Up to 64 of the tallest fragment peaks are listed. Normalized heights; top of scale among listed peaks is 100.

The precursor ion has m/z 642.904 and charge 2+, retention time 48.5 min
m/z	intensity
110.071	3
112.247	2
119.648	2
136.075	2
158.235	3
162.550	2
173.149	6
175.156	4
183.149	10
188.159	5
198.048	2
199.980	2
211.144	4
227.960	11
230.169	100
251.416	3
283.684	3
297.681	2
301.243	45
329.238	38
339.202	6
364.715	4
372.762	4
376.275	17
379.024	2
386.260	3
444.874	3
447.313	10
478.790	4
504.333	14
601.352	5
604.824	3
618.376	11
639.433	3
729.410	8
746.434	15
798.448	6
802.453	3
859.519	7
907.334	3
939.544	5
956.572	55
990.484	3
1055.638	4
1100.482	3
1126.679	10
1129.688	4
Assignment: (tmt)-VPLQNGAK(tmt)
How sure: confident
Mods: a TMT 6/10/11-plex tag on the N-terminus and a TMT 6/10/11-plex tag on K8
Molecular formula: C52[13C]8H103N13[15N]2O15
Intensity explained: 76%
Bond coverage: 7 of 7
Labelled peaks: 183.149 -> PL-CO internal | 211.144 -> PL internal | 230.169 -> tag ion | 301.243 -> a1 | 329.238 -> b1 | 339.202 -> PLQ internal | 376.275 -> y1 | 447.313 -> y2 | 478.790 -> y7^2 | 504.333 -> y3 | 601.352 -> y4-NH3 | 618.376 -> y4 | 729.410 -> y5-NH3 | 746.434 -> y5 | 859.519 -> y6 | 939.544 -> y7-NH3 | 956.572 -> y7

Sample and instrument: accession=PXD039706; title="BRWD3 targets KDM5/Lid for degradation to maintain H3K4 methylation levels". The specimen is from Drosophila melanogaster. Sample conditions: material: embryos; time: 18-24 h after egg laying; extract: anti-HA immunoprecipitation; mixed conditions: BRWD3-HA IP and Oregon-R control IP, 3 replicates each. The digest was prepared with trypsin. Acquired on Orbitrap Fusion with HCD.